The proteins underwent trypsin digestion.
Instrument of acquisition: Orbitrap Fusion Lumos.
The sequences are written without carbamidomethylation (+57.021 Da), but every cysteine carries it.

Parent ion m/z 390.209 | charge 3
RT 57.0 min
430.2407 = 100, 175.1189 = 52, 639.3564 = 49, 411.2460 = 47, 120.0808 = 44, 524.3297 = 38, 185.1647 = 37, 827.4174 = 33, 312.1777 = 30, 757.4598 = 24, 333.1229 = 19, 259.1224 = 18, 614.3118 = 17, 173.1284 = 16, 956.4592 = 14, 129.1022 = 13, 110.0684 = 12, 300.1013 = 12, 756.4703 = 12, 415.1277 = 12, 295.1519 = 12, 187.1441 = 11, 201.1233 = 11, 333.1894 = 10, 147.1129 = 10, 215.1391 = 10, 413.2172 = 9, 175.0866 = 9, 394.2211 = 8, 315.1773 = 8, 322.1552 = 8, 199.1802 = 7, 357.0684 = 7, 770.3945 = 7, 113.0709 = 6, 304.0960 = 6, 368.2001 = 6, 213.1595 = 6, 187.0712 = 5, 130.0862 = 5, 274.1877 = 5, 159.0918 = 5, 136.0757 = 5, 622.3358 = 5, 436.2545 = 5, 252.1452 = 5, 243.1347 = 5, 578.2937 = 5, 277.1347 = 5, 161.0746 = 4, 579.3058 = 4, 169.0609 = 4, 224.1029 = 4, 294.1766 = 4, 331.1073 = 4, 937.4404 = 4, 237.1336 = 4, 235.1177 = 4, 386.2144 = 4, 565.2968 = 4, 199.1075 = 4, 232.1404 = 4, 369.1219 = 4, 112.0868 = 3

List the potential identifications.
VIEGMDIVHR [near certain, 99%]

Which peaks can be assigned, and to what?
y1 (175.12); y2 (312.18); y3 (411.25); y4 (524.33); y5 (639.36); y6 (770.39); y7 (827.42); y8 (956.46); b2 (213.16); y2-NH3 (295.15); y3-NH3 (394.22); y5-NH3 (622.34); a2 (185.16); EG-H2O internal (169.06); EG internal (187.07); IE-CO internal (215.14); VH internal (237.13); IE internal (243.13); GMD internal (304.10); Imm-R-NH3 (112.09)

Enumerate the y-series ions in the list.
y1, y2, y3, y4, y5, y6, y7 and y8.

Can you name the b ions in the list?
b2.

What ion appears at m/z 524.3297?
mz=524.3297; ion=y4; description=the last 4 residues (IVHR), charge 1+

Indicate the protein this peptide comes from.
Peptidyl-prolyl cis-trans isomerase (g.21923, A0A1B6FR39, Cuerna arida), residues 160 to 169; the same sequence is also encoded elsewhere (other genes: 1).